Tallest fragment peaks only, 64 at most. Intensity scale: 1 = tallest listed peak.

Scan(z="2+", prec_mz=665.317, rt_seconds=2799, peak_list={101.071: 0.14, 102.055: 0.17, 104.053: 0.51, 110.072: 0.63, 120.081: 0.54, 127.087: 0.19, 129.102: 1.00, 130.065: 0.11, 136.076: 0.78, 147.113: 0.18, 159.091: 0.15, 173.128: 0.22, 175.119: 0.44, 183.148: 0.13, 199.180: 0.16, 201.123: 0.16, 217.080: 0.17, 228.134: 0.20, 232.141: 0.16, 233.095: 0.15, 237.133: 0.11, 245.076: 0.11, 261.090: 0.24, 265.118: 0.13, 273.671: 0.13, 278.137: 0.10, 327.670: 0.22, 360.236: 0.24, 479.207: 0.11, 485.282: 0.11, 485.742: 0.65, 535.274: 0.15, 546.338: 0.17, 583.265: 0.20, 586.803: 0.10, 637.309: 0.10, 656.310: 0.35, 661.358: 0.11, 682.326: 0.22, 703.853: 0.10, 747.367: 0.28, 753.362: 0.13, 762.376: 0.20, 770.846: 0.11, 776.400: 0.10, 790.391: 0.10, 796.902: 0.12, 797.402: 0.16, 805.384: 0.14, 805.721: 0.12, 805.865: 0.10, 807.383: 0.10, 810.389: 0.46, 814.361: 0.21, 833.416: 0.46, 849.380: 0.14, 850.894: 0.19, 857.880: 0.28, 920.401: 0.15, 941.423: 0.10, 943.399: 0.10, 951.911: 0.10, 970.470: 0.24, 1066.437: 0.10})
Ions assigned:
y1	175.119
y6	762.376
y7	833.416
y8	970.470
y8++	485.742
y9++	535.274
b2	261.090
b4-H2O	479.207
a1	102.055
a2	233.095
prec-H2O++	656.310
imm. M	104.053
imm. H	110.072
Candidate: EMVHADVELMR - 99%
Modified residues: none
Formula: C55H92N16O18S2
Monoisotopic mass: 1328.6217 Da
Bonds covered: 5 of 10
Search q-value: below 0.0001
Species: Homo sapiens
Order not fixed by the main ion series: E1-M2, D6-M10

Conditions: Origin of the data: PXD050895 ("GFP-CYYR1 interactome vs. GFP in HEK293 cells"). The origin of the sample is Homo sapiens. Conditions of this sample: strain: HEK293; material: cell lysate; extract: GFP-Trap affinity pull-down. Digestion was done with trypsin. Mass spectrometer Q Exactive HF-X, fragmentation HCD.